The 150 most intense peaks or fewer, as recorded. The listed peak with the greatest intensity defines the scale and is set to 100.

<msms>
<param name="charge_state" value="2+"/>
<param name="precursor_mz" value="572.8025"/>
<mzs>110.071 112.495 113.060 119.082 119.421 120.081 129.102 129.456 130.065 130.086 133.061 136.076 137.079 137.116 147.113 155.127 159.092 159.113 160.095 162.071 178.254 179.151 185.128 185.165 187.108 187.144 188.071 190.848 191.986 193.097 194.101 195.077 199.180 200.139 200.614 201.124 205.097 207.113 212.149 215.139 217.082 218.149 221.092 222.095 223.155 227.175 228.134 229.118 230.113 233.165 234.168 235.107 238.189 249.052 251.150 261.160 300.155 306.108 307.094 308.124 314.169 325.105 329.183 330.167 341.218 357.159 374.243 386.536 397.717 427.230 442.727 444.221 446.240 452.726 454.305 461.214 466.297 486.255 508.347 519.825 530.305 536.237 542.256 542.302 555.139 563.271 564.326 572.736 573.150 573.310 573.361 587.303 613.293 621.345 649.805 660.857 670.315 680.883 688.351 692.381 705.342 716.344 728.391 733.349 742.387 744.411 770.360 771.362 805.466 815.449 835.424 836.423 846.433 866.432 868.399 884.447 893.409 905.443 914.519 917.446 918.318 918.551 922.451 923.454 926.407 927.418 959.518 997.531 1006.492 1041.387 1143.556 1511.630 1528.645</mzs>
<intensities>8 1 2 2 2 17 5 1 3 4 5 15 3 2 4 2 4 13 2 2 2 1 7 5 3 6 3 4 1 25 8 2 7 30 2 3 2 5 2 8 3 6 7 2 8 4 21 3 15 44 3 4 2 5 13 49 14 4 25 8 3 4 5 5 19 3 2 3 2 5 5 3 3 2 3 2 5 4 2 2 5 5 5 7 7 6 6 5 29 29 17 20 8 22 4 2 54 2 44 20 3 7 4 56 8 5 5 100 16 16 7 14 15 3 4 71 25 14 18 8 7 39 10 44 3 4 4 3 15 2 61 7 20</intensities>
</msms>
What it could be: {"FLITGADQNR[+10.0083]": "99%"}
Mods: a heavy SILAC label on R10; Elemental formula: C43[13C]6H79N11[15N]4O16; Theoretical neutral mass: 1143.5912 Da; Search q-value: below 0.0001; Organism: Homo sapiens; Measured neutral mass: 1143.590 Da
Fragment matches:
771.362,y7
884.447,y8
670.315,y6
261.160,b2
233.165,a2
120.081,imm. F
846.433,b8
230.113,internal TGA
613.293,y5
185.128,y1
427.230,y3
442.727,y8 2+
542.256,y4
997.531,y9
866.432,y8-H2O
234.168,a2 13C
374.243,b3

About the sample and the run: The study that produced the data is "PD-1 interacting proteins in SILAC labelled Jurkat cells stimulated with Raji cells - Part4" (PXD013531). Sample: Homo sapiens. The study identifies proteins that interact with PD-1 in Jurkat T cells expressing Twin-Strep-tagged PD-1 after contact with SILAC heavy-labelled Raji B cells, expressing or lacking PD-L1, that present the superantigen SEE. Cells were analysed before stimulation and after 2 min of stimulation, in three independent replicates. Jurkat-PD-1-OST cells mixed with SILAC heavy (Lys8/Arg10) Raji cells plus SEE, lysed in n-dodecyl-β-maltoside, Strep-Tactin affinity purification, trypsin digestion; Orbitrap Fusion Lumos HCD data-dependent acquisition. Sample conditions: strain: Jurkat T cells with heavy-labelled Raji B cells; material: PD-1-OST affinity-purified complexes from cell lysate; extract: Strep-Tactin affinity purification. Protease: trypsin. Spectra from Orbitrap Fusion Lumos. Fragment peaks have been charge-reduced to 1+ wherever their charge could be determined.